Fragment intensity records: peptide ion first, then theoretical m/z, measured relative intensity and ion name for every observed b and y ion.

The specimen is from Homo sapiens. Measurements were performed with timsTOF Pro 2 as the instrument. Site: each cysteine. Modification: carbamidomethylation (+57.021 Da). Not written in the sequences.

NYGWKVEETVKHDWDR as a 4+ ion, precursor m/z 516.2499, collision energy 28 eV
707.341 9999 "y11^2"
478.241 4589 "y7^2"
364.659 4409 "y5^2"
593.286 4362 "y9^2"
728.311 3864 "y5"
476.225 3635 "y3"
657.807 3501 "y10^2"
335.135 3364 "b3"
528.765 3274 "y8^2"
278.114 2910 "b2"
771.389 2817 "y12^2"
290.146 2773 "y2"
521.214 2680 "b4"
1056.522 2680 "y8"
1185.565 2455 "y9"
955.474 2363 "y7"
554.259 2181 "b9^2"
856.406 1727 "y6"
591.252 1500 "y4"
1314.607 1500 "y10"
877.420 409 "b7"

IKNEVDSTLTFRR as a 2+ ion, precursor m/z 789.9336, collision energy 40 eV
331.220 9999 "y2"
793.468 8202 "y6"
692.420 7641 "y5"
1000.531 7529 "b9"
880.500 7079 "y7"
699.367 6069 "b6"
356.229 5956 "b3"
1094.595 5507 "y9"
1248.647 5170 "b11"
1223.638 3820 "y10"

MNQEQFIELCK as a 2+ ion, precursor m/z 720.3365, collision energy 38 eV
374.149 9999 "b3"
246.091 8788 "b2"
307.143 8583 "y2"
778.319 8280 "b6"
809.423 7778 "y6"
1194.582 7372 "y9"
1066.524 6767 "y8"
503.192 6664 "b4"
420.228 6567 "y3"
937.481 6464 "y7"
549.270 6059 "y4"
662.354 5454 "y5"
1020.445 5253 "b8"
891.403 4343 "b7"
631.250 4243 "b5"
1308.625 4040 "y10"
1133.530 909 "b9"

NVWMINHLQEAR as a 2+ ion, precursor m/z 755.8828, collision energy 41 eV
503.257 9999 "y4"
246.156 7128 "y2"
531.238 7128 "b4"
753.400 7045 "y6"
400.198 5566 "b3"
375.199 5478 "y3"
980.527 5219 "y8"
867.443 4433 "y7"
644.323 4260 "b5"
1111.568 3825 "y9"
616.341 2956 "y5"

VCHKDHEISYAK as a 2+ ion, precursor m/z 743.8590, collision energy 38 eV
906.389 9999 "b7"
468.245 6664 "y4"
260.106 6205 "b2"
962.458 4138 "y8"
847.431 3447 "y7"

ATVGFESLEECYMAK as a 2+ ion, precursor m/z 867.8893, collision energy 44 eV
801.327 9999 "y6"
218.150 7206 "y2"
349.190 7206 "y3"
512.254 6459 "y4"
1130.486 6025 "y9"
476.250 5776 "b5"
1259.528 4968 "y10"
930.370 4782 "y7"
672.284 4658 "y5"
934.452 4284 "b9"
1043.454 4099 "y8"
1463.618 3974 "y12"
605.293 3540 "b6"
1223.525 2981 "b11"
1562.687 2856 "y13"
692.325 2671 "b7"
1063.494 2484 "b10"
805.409 2236 "b8"
1406.597 1925 "y11"

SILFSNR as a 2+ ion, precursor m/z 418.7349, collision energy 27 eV
636.346 9999 "y5"
523.262 3847 "y4"
376.194 1199 "y3"
662.351 903 "b6"
749.430 810 "y6"
548.308 623 "b5"
314.207 327 "b3"

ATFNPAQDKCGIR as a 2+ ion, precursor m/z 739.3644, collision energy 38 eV
1044.526 9999 "y9"
1158.568 7602 "y10"
947.473 7270 "y8"
1305.637 7192 "y11"
602.293 6611 "b6"
633.350 6528 "y5"
345.224 6445 "y3"
505.255 5371 "y4"
320.160 5288 "b3"
1133.504 5039 "b10"
434.203 4792 "b4"
748.377 4628 "y6"
876.436 4379 "y7"
531.256 4213 "b5"
845.379 3967 "b8"
1303.610 3718 "b12"
730.352 3635 "b7"

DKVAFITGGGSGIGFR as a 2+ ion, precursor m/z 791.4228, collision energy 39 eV
1033.531 9999 "b11"
414.235 9159 "b4"
807.411 8734 "y9"
1203.637 8105 "b13"
832.456 5683 "b8"
1239.648 4946 "y13"
693.368 4421 "y7"
908.458 3894 "y10"
1168.611 3474 "y12"
1021.543 1894 "y11"

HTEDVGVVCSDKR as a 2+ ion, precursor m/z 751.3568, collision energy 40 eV
303.214 9999 "y2"
483.183 7797 "b4"
582.252 6786 "b5"
368.156 6147 "b3"
764.372 6054 "y6"
1263.600 5595 "y11"
1364.647 5595 "y12"
738.342 5322 "b7"
997.441 5229 "b9"
239.114 5136 "b2"
1134.557 5136 "y10"
837.410 4587 "b8"
863.440 4494 "y7"
505.273 4221 "y4"
1019.530 4035 "y9"
1327.595 3210 "b12"
1199.500 2751 "b11"
665.304 2661 "y5"
920.462 2018 "y8"

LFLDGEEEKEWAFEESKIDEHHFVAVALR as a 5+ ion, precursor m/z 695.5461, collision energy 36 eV
456.774 9999 "y8^2"
1049.539 9481 "y18^2"
875.965 9135 "y15^2"
912.541 8705 "y8"
767.928 8363 "y13^2"
811.444 8363 "y14^2"
724.341 8276 "b12^2"
703.881 8105 "y12^2"
1400.190 7153 "y23^2"
775.482 6811 "y7"
529.346 6035 "y5"
1014.021 6035 "y17^2"
261.160 5864 "b2"
359.240 5864 "y3"
458.309 5258 "y4"
628.414 4567 "y6"
1213.058 4567 "b20^2"
1034.481 4052 "b17^2"
804.377 3879 "b7"
1142.579 2759 "y19^2"

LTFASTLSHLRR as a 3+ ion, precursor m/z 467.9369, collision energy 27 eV
594.336 9999 "y10^2"
485.283 4619 "y8^2"
644.860 3891 "y11^2"
441.767 3481 "y7^2"
520.802 2785 "y9^2"
1040.596 2531 "y9"
668.395 2309 "y5"
621.324 2247 "b6"
781.479 1487 "y6"

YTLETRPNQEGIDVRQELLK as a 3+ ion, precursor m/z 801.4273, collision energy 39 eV
557.335 9999 "y9^2"
443.279 8046 "y7^2"
1069.582 7802 "y18^2"
948.518 6747 "y16^2"
1072.043 6586 "b18^2"
616.799 6503 "b10^2"
373.281 5771 "y3"
1128.585 5693 "b19^2"
819.944 5283 "y14^2"
1120.106 4633 "y19^2"
786.483 4553 "y6"
885.552 4309 "y7"
975.489 3901 "b8"
265.118 3496 "b2"
861.446 3496 "b7"
1232.591 3496 "b10"
1000.579 3252 "y8"
507.245 2846 "b4"
1113.663 2683 "y9"

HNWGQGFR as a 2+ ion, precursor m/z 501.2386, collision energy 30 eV
750.368 9999 "y6"
864.411 8954 "y7"
438.188 5522 "b3"
564.289 5175 "y5"
252.109 3779 "b2"
379.209 2966 "y3"
507.267 2966 "y4"